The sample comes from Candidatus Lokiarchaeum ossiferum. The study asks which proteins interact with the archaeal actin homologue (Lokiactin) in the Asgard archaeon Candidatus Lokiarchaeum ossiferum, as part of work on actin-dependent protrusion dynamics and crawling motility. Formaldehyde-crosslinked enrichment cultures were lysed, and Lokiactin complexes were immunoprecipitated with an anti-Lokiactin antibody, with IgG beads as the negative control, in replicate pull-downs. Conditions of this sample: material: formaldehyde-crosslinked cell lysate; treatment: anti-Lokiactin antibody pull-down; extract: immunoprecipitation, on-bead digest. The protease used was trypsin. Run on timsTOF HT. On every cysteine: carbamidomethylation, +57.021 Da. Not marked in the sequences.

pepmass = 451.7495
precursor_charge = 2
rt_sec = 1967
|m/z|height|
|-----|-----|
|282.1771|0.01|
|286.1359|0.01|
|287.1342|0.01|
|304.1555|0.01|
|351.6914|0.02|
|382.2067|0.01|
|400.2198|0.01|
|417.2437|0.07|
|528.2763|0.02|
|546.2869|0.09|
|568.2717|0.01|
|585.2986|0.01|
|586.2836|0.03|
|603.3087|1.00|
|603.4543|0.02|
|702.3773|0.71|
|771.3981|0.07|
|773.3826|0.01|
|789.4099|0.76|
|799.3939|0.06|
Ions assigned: 282.1771: b3-H2O, 287.1342: y2-NH3, 351.6914: y6^2, 400.2198: y3-NH3, 417.2437: y3, 528.2763: y4-H2O, 546.2869: y4, 585.2986: y5-H2O, 586.2836: y5-NH3, 603.3087: y5, 702.3773: y6, 771.3981: y7-H2O, 789.4099: y7
Possible identities:
#1 LSVGELER, probability 99%
Mods: none; Precursor mass error: -2.7 ppm; Intensity explained: 95%; Backbone bonds with an ion: 5 of 7; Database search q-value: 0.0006; Order not fixed by the main ion series: L6-R8